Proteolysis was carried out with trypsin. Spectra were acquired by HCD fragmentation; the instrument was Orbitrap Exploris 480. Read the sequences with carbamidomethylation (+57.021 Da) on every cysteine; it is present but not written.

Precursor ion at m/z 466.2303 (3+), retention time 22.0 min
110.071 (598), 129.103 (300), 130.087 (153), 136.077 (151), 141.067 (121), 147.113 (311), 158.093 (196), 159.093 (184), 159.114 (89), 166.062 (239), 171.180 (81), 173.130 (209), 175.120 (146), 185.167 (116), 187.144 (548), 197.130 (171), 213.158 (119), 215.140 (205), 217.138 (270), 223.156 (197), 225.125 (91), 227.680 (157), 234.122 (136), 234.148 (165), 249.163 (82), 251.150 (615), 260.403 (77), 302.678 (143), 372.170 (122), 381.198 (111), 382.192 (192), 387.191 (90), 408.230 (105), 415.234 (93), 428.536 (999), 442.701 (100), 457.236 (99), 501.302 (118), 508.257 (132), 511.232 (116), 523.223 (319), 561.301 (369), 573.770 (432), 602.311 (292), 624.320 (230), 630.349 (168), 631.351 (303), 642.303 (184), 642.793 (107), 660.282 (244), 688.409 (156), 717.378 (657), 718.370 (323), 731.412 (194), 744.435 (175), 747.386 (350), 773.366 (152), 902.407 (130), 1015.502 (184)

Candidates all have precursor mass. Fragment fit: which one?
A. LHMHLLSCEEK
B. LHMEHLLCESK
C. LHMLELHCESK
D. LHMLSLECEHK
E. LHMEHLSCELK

The answer is LHMLELHCESK, option C. How many b and y ions match? 7 for A, 11 for B, 14 for C, 8 for D and 9 for E.

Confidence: almost certain, 99%
Fragment assignments:
mz,ion
428.54,y10^3
251.15,b2
110.07,H immonium
573.77,y9^2
523.22,y4
147.11,y1
129.10,y1-H2O
660.28,y5
624.32,b5
223.16,a2
382.19,b3
642.30,y10^2
1015.50,y8
234.15,y2
130.09,y1-NH3
773.37,y6
508.26,y8^2
902.41,y7
442.70,y7-H2O^2
387.19,y6^2